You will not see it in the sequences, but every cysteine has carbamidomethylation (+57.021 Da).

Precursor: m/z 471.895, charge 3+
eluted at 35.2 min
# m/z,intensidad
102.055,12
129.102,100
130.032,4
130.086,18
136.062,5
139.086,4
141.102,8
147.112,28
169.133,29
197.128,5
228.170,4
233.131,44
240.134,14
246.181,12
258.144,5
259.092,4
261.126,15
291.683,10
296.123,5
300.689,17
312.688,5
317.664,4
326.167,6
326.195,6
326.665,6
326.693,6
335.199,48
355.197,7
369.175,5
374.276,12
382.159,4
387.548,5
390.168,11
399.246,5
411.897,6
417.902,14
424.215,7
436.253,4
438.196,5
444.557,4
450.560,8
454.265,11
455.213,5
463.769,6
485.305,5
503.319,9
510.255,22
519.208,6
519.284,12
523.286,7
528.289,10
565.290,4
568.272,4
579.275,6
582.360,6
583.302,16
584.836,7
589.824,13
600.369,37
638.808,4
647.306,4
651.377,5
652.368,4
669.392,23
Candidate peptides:
1) M[+15.9949]LEEKS[+79.9663]PEKVK, probability 0.99
Chemical formula: C57H101N14O23PS | Theoretical neutral mass: 1412.6622 Da | Backbone bonds with an ion: 9 of 10 | Measured neutral mass: 1412.663 Da | Order not shown by the fragments: M1-L2
Assignments: 102.06 (imm. E) | 129.10 (y_1-H2O+) | 130.09 (y_1-NH3+) | 147.11 (y_1+) | 197.13 (b_2-CH4SO+) | 228.17 (y_2-H2O+) | 233.13 (a_2+) | 240.13 (int. EK-H2O) | 246.18 (y_2+) | 258.14 (int. EK) | 259.09 (int. EE) | 261.13 (b_2+) | 291.68 (y_5-H2O++) | 300.69 (y_5++) | 335.20 (y_6-H3PO4++) | 355.20 (int. PEK) | 374.28 (y_3+) | 390.17 (b_3+) | 399.25 (y_7-H3PO4++) | 450.56 (prec-CH4SO+++) | 454.27 (int. PEKV) | 455.21 (b_4-CH4SO+) | 463.77 (y_8-H3PO4++) | 485.31 (y_4-H2O+) | 503.32 (y_4+) | 519.21 (b_4+) | 528.29 (y_9-H3PO4++) | 568.27 (y_9-H2O++) | 582.36 (y_5-H2O+) | 584.84 (y_10-H3PO4++) | 600.37 (y_5+) | 647.31 (b_5+) | 669.39 (y_6-H3PO4+)

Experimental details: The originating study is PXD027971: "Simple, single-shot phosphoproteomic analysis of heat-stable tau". The study covers Macaca mulatta and Rattus norvegicus. Sample details: material: dorsolateral prefrontal cortex; time: 7 years of age; age group: young; extract: heat-stable fraction, TiO2 phosphopeptide enrichment. Peptides were generated by digestion with trypsin. Data were collected on Q Exactive.